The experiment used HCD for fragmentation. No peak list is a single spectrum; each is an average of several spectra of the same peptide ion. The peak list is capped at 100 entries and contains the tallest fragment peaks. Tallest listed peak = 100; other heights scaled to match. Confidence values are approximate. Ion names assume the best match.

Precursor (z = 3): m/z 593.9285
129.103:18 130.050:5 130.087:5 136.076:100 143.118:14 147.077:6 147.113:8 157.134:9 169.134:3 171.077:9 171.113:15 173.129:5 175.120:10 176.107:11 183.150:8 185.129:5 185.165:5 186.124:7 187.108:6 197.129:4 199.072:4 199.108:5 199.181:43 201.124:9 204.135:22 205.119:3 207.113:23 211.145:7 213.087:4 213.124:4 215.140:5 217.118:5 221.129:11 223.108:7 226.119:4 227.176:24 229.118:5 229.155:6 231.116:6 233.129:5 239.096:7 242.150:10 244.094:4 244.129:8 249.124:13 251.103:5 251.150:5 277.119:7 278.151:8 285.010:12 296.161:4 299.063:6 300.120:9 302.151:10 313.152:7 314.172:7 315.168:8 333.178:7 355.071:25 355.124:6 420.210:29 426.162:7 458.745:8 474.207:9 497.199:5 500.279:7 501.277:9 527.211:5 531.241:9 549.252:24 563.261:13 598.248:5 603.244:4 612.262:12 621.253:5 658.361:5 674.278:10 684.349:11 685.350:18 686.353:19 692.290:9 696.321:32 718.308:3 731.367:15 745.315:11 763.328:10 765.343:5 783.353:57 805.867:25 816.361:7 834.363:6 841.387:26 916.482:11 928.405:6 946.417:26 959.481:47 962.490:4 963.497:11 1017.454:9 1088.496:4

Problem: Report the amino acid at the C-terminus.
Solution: K, that is, lysine.

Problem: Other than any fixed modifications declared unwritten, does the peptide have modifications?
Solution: No, none to report.

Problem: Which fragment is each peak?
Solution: 147.113 (y1 +K), 204.135 (y2 +G), 333.178 (y3 +E), 420.210 (y4 +S), 549.252 (y5 +E), 696.321 (y6 +F), 783.353 (y7 +S), 946.417 (y8 +Y), 1017.454 (y9 +A), 1088.496 (y10 +A), 249.124 (b2 +FT), 621.253 (b6), 692.290 (b7 +A), 763.328 (b8 +A), 834.363 (b9 +A), 129.103 (y1-H2O), 130.087 (y1-NH3), 186.124 (y2-H2O), 187.108 (y2-NH3), 315.168 (y3-H2O), 531.241 (y5-H2O), 765.343 (y7-H2O), 928.405 (y8-H2O), 231.116 (b2-H2O), 603.244 (b6-H2O), 674.278 (b7-H2O), 745.315 (b8-H2O), 816.361 (b9-H2O), 221.129 (a2), 244.094 (internal-GEG), 527.211 (internal-YSFE), 136.076 (imm(Y))

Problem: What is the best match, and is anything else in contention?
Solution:
- FTEGEGAAAYSFESEGK 0.99

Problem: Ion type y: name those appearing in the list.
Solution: y1, y2, y3, y4, y5, y6, y7, y8, y9 and y10.

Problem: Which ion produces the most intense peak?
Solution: m/z 136.076 is due to imm(Y), that is, the immonium ion of tyrosine.

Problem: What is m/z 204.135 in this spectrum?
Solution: The identity of the m/z 204.135 peak is y2: the last 2 residues (GK), charge 1+.